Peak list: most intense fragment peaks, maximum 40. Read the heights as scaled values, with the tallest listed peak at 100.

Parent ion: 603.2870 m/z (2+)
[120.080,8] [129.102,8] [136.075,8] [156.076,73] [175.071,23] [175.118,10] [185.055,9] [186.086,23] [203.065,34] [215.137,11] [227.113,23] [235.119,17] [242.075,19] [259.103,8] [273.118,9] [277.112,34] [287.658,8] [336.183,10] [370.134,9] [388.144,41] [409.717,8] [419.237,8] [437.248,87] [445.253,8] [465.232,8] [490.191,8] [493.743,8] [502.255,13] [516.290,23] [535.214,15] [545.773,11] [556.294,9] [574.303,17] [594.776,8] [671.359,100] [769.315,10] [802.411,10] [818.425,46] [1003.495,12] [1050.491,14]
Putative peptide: DSGQFPHPLAH (confidence 99%)
PTMs: none; Formula: C54H76N16O16; Intensity explained: 85%; Bonds covered: 8 of 10; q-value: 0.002; Species: Caenorhabditis elegans; Cleavage: one end was not made by the enzyme; Residues the ladder does not order: G3-Q4, P8-L9
Ions assigned: 156.076 is y1, 227.113 is y2, 437.248 is y4, 574.303 is y5, 287.658 is y5(2+), 671.359 is y6, 336.183 is y6(2+), 818.425 is y7, 409.717 is y7(2+), 502.255 is y9(2+), 545.773 is y10(2+), 203.065 is b2, 388.144 is b4, 535.214 is b5, 769.315 is b7, 1050.491 is b10, 419.237 is y4-H2O, 465.232 is y8-NH3(2+), 493.743 is y9-NH3(2+), 185.055 is b2-H2O, 242.075 is b3-H2O, 370.134 is b4-H2O, 175.071 is a2, 594.776 is precursor-NH3(2+), 186.086 is int GQ, 235.119 is int PH, 273.118 is int SGQ, 445.253 is int PHPL, 516.290 is int PHPLA, 120.080 is immonium F

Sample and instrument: The biological source of the sample is Caenorhabditis elegans. The sample: material: embryos; treatment: heat stress (26 °C); extract: GFP-Trap immunoprecipitation. The sample was digested using trypsin. The peptide ions were fragmented by HCD; the mass spectrometer was Orbitrap Exploris 480.